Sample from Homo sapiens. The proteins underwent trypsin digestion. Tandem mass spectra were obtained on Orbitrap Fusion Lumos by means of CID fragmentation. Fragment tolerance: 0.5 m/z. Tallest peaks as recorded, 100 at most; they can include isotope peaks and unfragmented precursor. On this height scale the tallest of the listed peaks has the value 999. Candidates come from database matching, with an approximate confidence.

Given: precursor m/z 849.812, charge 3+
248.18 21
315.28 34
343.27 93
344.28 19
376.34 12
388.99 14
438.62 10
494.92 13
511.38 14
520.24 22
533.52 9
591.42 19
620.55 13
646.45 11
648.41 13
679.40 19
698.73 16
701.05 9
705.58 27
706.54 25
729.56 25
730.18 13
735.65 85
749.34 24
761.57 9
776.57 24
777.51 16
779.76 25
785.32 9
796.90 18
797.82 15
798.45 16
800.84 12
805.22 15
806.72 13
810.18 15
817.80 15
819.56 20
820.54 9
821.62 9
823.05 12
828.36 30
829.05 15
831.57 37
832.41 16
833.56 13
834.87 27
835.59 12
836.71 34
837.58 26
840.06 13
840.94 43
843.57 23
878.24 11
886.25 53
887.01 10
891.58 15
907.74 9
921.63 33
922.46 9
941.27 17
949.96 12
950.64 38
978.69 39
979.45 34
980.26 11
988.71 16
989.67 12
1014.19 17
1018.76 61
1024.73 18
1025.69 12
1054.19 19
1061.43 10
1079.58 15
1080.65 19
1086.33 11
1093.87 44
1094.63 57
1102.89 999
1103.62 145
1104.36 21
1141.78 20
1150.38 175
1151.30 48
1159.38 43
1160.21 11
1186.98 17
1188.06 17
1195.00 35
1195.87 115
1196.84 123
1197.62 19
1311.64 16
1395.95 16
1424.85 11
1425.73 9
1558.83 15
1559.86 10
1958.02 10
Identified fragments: 978.69 is y18 2+; 776.57 is b8; 886.25 is b19 2+; 735.65 is y12-H2O 2+; 248.18 is b3-H2O
First choice: AGHNVIALVGGATARLGDPSGRTK(tmt) [low, 40%] or none of these [low, 60%]
Precursor neutral mass: 2546.414 Da